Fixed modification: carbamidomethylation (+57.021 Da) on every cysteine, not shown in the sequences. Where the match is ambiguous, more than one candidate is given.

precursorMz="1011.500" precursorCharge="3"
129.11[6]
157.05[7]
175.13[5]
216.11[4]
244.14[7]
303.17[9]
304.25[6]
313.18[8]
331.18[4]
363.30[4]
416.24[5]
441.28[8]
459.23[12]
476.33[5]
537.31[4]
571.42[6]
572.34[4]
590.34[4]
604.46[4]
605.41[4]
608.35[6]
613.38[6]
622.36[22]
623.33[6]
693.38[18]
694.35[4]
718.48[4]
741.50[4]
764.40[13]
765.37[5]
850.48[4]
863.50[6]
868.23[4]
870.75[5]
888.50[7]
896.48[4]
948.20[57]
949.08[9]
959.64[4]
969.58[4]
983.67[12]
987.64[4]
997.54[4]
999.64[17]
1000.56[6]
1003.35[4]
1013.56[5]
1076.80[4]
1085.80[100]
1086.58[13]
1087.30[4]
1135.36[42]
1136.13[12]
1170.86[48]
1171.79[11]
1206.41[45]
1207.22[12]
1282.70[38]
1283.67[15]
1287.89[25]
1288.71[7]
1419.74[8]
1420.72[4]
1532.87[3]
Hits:
1. (carb)-LSSQYAAVFGAPGHALHPGEPALGEVEER (highly likely)
Elemental formula: C134H202N38O43
Theoretical neutral mass: 3031.4788 Da
Matched intensity: 75%
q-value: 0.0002
Source protein: Microtubule-associated protein 1A (Map1a, Q9QYR6)
Species: Mus musculus
Neutral mass: 3031.478 Da
Labelled peaks: y21^2 = 1085.80, y18^2 = 948.20, y23^2 = 1170.86, y24^2 = 1206.41, y22^2 = 1135.36, y12 = 1282.70, y25^2 = 1287.89, b5 = 622.36, b6 = 693.38, y9 = 999.64, y12 iso1 = 1283.67, b7 = 764.40, y19^2 = 983.67, b4 = 459.23, a3 = 303.17, b3-H2O = 313.18, y13 = 1419.74, b4-H2O = 441.28, b1 = 157.05, b2 = 244.14, y9 iso1 = 1000.56, a1 = 129.11, b5 iso1 = 623.33, b8 = 863.50, y1 = 175.13, b7 iso1 = 765.37, b3 = 331.18, a2 = 216.11, b6 iso1 = 694.35, y6 = 718.48, y14 = 1532.87

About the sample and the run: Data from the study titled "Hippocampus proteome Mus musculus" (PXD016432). Source organism: Mus musculus. For digestion, trypsin was used. The peptide ions were fragmented by HCD; the mass spectrometer was Orbitrap Fusion ETD. Fragment masses are of low resolution, good to about 0.5 m/z.